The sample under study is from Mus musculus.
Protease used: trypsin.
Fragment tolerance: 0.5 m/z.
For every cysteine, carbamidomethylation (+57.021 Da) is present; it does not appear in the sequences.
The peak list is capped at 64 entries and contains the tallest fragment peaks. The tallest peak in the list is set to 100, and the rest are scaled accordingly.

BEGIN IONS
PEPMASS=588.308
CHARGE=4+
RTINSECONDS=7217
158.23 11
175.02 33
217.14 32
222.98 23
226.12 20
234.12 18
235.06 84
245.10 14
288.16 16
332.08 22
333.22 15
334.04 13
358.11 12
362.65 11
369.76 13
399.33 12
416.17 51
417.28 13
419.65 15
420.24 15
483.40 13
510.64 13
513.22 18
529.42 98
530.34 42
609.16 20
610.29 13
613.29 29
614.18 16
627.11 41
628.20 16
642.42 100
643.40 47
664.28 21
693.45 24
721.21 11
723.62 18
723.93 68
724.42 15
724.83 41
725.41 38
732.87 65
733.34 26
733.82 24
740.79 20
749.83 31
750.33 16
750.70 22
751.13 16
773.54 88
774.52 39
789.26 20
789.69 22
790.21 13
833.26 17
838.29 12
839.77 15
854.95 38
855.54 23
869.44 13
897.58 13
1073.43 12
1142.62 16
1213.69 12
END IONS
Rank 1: HPDYNPQNIRNDIMLLQLR
Assignment confidence: 0.99
Runners-up: n/a
Elemental formula: C102H164N32O30S; Calculated mass: 2349.2012 Da; Bond coverage: 12 of 18; Residues the ladder does not order: H1-P2, D3-Y4, N8-D12
What each peak is:
175.02 y1
217.14 b2-H2O
235.06 b2
288.16 y2
332.08 b3-H2O
362.65 b6++
416.17 y3
417.28 y3 isotope
513.22 b4
529.42 y4
530.34 y4 isotope
609.16 b5-H2O or b10-H2O++
627.11 b5
628.20 b5 isotope
642.42 y5
643.40 y5 isotope
732.87 b12++
749.83 y12++
773.54 y6
774.52 y6 isotope
789.69 b13++
854.95 b14++
869.44 y7-NH3